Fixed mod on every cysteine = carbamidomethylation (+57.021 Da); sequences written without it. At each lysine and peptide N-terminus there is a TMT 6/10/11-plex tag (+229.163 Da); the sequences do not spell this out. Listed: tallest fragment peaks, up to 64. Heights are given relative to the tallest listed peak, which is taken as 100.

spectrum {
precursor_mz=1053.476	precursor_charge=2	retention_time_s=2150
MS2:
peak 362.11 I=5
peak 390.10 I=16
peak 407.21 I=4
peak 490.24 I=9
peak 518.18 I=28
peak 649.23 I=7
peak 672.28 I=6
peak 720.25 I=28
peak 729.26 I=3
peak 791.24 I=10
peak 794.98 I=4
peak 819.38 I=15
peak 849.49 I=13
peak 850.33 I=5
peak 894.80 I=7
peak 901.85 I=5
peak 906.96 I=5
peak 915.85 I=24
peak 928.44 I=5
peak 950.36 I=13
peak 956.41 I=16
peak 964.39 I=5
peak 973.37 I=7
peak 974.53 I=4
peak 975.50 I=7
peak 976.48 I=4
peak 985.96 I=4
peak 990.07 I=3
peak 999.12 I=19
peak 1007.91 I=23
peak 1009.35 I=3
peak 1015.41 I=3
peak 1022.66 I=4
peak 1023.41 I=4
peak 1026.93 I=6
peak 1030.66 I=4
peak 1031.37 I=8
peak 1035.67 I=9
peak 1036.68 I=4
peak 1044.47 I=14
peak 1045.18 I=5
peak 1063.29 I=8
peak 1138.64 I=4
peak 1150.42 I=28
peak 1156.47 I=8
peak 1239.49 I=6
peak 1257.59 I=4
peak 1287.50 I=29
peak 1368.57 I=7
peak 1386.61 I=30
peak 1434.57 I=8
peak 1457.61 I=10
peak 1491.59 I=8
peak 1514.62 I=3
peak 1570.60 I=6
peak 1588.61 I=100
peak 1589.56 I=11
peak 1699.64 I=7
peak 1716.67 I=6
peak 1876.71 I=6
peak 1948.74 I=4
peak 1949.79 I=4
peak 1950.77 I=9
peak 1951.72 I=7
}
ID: CQPGFHSLTEAGCRPC
Reliability: near certain
Chemical formula: C84[13C]4H137N26[15N]O27S3; Calculated mass: 2104.9444 Da; Matched intensity: 73%; Cleavages seen: 14 of 15; Source protein: Laminin subunit gamma-1 (LAMC1, P11047); Location: 430-445; Species: Homo sapiens; Cleavage: one end was not made by the enzyme; Order not fixed by the main ion series: C13-R14
Fragment ions:
1588.61	y14
1386.61	b10
1287.50	y11
720.25	y6
518.18	b2
1150.42	y10
915.85	b14 2+
390.10	b1
956.41	b6
819.38	b5
1044.47	prec-H2O 2+
950.36	y8
1589.56	y14 iso1
1457.61	b11
791.24	a5
490.24	a2
1063.29	y9
1156.47	b8
1434.57	y12
1491.59	y13
1368.57	b10-H2O
1699.64	y15-NH3
649.23	y5
1716.67	y15
1239.49	b9-H2O
672.28	b4
1570.60	y14-H2O
964.39	b15 2+
928.44	a6
362.11	a1
794.98	y14 2+
1138.64	b8-H2O
1257.59	b9
1514.62	b12
729.26	b11 2+
1015.41	a7

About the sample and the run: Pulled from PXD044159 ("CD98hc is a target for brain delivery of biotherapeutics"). The sample was taken from Homo sapiens. Cleavage enzyme: trypsin. Measured on Orbitrap Fusion (CID). The fragment scans are low resolution (about ±0.5 m/z).